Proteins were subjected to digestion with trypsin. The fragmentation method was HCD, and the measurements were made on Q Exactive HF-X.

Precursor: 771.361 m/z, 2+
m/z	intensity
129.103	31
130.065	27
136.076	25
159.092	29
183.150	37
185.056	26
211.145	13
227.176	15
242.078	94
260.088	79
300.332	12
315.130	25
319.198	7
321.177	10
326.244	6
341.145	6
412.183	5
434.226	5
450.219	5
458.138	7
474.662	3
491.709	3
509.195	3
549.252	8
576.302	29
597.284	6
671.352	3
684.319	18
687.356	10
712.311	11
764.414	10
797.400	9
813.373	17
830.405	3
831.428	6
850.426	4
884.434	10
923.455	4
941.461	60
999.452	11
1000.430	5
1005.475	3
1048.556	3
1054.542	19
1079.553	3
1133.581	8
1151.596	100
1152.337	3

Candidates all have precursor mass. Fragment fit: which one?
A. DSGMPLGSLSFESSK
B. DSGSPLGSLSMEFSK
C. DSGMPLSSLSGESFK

A, sequence DSGMPLGSLSFESSK.

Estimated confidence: very strong
Identified fragments: y1-18 = 129.10; internal-PL-28 = 183.15; b2-18 = 185.06; internal-PL = 211.15; b3-18 = 242.08; b3 = 260.09; y3 = 321.18; y4 = 450.22; y11^2+ = 576.30; y5 = 597.28; y6 = 684.32; y7 = 797.40; y8 = 884.43; y9-18 = 923.46; y9 = 941.46; y10 = 1054.54; y11-18 = 1133.58; y11 = 1151.60